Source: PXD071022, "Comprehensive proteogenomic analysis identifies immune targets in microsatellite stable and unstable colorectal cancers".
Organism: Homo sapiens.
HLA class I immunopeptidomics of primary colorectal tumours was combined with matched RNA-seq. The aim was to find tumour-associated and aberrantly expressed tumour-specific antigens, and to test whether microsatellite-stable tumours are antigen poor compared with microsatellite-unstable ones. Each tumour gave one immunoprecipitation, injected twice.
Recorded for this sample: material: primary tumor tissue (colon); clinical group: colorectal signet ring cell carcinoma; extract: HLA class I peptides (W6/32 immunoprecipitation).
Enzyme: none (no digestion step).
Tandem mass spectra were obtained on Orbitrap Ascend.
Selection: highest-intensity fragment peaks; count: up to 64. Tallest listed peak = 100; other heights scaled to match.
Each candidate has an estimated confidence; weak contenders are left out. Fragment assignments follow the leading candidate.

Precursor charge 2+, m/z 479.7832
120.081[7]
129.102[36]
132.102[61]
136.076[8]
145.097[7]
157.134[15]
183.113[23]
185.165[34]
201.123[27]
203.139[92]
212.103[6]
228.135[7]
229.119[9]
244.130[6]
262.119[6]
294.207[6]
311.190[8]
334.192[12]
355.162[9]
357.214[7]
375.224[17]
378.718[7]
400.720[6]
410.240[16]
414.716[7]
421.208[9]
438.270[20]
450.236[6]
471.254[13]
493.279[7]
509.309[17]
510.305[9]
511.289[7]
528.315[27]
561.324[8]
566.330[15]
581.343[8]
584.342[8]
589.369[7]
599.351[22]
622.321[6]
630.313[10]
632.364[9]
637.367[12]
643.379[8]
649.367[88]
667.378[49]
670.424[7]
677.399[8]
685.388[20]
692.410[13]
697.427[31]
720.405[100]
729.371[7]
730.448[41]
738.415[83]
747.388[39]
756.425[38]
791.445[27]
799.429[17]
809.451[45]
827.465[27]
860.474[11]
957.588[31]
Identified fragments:
132.102  y1
203.139  y2
375.224  y4
730.448  y7
229.119  b2
357.214  b3
584.342  b5
685.388  b6
756.425  b7
378.718  b7++
827.465  b8
438.270  b4-H2O
566.330  b5-H2O
667.378  b6-H2O
334.192  b6-H2O++
738.415  b7-H2O
809.451  b8-H2O
201.123  a2
228.135  internal VQ
244.130  internal TAA
Candidate sequences:
1. EVKVQTAAL [very high, 99%]
Molecular formula: C42H75N11O14 | Monoisotopic mass: 957.5495 Da | Cleavages seen: 6 of 8 | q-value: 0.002 | Precursor neutral mass: 957.552 Da | Residues the ladder does not order: E1-V2, V4-Q5